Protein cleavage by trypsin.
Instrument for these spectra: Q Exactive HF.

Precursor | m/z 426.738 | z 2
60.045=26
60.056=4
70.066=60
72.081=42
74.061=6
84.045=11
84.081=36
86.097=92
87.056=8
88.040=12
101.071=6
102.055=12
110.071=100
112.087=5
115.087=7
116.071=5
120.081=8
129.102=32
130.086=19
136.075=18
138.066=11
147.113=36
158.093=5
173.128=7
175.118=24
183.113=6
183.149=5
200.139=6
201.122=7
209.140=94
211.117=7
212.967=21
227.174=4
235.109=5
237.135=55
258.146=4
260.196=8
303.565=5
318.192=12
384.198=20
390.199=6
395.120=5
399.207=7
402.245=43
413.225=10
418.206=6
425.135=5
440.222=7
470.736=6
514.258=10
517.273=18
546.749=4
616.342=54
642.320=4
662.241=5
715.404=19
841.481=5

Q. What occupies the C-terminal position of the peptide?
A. Arginine, written R.

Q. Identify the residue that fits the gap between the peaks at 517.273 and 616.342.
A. Gap 99.069: valine (V), residue mass 99.068.

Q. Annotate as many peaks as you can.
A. 175.118 is y1; 402.245 is y4; 517.273 is y5; 616.342 is y6; 715.404 is y7; 237.135 is b2; 158.093 is y1-NH3; 318.192 is b3-H2O; 209.140 is a2; 72.081 is immonium V; 86.097 is immonium L/I; 88.040 is immonium D; 110.071 is immonium H; 112.087 is immonium R-NH3

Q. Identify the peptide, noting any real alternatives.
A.
1. HVVDGIGR (near certain, 99%)

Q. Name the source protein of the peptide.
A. Receptor-type tyrosine-protein phosphatase F (PTPRF, A7MBJ4), residues 657 to 664.